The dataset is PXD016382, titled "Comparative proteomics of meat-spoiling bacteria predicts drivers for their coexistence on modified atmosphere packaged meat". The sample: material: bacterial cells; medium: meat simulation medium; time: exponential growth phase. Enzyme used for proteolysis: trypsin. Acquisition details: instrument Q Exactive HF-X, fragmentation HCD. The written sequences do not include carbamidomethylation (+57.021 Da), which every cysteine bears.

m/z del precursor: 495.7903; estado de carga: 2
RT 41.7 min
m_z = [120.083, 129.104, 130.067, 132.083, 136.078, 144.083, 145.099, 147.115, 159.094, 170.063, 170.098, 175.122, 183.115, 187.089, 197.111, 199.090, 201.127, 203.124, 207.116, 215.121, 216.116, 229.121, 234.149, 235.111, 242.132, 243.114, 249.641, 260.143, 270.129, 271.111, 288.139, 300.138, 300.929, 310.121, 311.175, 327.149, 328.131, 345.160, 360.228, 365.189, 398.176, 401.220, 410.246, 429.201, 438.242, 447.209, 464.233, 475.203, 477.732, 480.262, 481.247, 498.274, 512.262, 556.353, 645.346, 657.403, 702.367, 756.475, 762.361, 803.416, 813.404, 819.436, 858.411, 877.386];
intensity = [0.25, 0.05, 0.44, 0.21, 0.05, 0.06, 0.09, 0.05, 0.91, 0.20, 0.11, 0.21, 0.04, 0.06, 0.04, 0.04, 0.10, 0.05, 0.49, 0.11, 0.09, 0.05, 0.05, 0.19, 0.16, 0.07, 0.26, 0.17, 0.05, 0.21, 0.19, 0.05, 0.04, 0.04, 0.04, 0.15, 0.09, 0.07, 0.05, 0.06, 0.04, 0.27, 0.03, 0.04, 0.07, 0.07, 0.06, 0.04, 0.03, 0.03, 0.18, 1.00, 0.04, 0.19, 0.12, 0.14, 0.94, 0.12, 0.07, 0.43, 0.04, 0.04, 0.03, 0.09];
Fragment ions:
147.115: y1
360.228: y3
556.353: y5
657.403: y6
756.475: y7
235.111: b2
129.104: y1-H2O
207.116: a2
120.083: F immonium
Likeliest peptide: SFVTPVNVK (0.99)
Precursor mass error: +11.6 ppm
Share of listed intensity explained: 16%
Backbone bonds with an ion: 5 of 8
Precursor neutral mass: 989.566 Da
Stretches of unproven order: S1-F2, P5-V6, N7-V8
Probable second peptide in the scan: WTGFPPER, 2+, precursor 495.25. Ions: y1 175.122, b2 288.139, b3 345.160, y3 401.220, y4 498.274, y5 645.346, y6 702.367, y7 803.416